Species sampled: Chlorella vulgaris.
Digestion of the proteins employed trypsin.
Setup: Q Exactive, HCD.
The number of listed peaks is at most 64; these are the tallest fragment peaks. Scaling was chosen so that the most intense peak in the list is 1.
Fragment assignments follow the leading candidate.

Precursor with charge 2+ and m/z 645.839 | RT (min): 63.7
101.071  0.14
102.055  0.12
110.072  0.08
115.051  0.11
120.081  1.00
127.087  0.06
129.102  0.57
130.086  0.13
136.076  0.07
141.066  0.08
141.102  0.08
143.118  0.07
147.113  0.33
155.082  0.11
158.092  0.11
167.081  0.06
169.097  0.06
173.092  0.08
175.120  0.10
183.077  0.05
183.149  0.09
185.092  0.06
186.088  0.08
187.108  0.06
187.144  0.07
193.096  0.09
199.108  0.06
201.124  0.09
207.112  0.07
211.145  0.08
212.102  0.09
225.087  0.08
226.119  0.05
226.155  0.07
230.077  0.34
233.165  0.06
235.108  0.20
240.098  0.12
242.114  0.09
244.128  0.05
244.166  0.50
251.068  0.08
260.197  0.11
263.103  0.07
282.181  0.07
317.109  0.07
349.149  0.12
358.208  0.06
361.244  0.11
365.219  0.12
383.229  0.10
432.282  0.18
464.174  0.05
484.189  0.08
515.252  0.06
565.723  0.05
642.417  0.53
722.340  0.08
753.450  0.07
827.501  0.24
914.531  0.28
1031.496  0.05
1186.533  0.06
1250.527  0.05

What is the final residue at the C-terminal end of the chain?
Lysine, K.

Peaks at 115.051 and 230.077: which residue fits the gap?
The difference is 115.026, which corresponds to aspartate (D), residue mass 115.027.

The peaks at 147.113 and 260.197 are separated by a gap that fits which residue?
A gap of 113.084 fits leucine or isoleucine (L/I), residue mass 113.084.

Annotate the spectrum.
101.071,imm. Q
115.051,b_2
120.081,imm. F
129.102,y_1-H2O
130.086,y_1-NH3
147.113,y_1
155.082,internal-AT-H2O
158.092,internal-GQ-CO
173.092,internal-AT
183.149,internal-PI-CO
186.088,internal-GQ
207.112,internal-FS-CO
211.145,internal-PI
226.119,internal-QP
230.077,b_3
235.108,internal-FS
260.197,y_2
263.103,internal-DF
282.181,internal-PIA
361.244,y_3
383.229,internal-PIAT
432.282,y_4
464.174,b_5
642.417,y_6
753.450,y_7-NH3
827.501,y_8
914.531,y_9

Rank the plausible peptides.
GGDFSGQPIATIK
Certainty: 0.99
Runners-up: n/a

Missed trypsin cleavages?
Zero missed sites.